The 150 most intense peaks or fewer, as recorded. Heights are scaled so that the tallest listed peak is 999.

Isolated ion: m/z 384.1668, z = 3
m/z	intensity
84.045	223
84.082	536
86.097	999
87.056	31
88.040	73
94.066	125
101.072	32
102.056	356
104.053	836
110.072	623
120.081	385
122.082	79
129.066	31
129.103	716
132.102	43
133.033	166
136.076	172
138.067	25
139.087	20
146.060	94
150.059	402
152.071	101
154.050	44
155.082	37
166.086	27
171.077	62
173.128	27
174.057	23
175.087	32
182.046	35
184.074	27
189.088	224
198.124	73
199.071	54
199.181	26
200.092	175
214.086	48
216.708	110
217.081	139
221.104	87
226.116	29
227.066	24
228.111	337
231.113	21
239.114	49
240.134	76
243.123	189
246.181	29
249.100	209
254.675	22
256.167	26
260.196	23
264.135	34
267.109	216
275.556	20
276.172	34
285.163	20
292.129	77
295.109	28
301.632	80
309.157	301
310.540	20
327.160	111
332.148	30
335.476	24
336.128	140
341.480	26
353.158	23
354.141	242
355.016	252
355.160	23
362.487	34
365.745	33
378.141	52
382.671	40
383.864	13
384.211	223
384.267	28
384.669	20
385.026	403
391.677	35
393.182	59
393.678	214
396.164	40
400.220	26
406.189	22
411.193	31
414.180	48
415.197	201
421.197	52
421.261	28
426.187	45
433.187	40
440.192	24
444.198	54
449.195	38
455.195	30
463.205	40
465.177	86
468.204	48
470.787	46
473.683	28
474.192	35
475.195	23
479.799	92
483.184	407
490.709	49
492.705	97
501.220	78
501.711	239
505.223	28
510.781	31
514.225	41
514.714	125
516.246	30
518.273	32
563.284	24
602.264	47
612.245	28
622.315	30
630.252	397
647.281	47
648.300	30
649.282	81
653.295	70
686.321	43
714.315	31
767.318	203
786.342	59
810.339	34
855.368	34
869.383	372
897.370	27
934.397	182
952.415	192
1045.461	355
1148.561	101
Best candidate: SEHEFKENM [confident, 99%]
Molecular formula: C48H71N13O18S; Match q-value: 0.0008; Source protein: Scm-like with four MBT domains protein 1 (SFMBT1, Q9UHJ3); Observed mass: 1149.479 Da; Order not shown by the fragments: S1-E2, K6-E7
Annotation: 84.045 = imm. E-H2O; 84.082 = imm. K-NH3; 87.056 = imm. N; 102.056 = imm. E; 104.053 = imm. M; 110.072 = imm. H; 120.081 = imm. F; 150.059 = y1; 189.088 = a2; 199.071 = b2-H2O; 217.081 = b2; 336.128 = b3-H2O; 354.141 = b3; 396.164 = HEF-H2O internal; 414.180 = HEF internal; 444.198 = b7++; 465.177 = b4-H2O; 483.184 = b4; 492.705 = b8-NH3++; 501.220 = b8++; 612.245 = b5-H2O; 630.252 = b5; 869.383 = b7-H2O

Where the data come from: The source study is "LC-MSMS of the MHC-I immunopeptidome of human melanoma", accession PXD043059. The sample analysed here came from Homo sapiens. Recorded for this sample: extract: MHC class I immunoprecipitated peptides. No protease was added before measurement. Which instrument? orbitrap.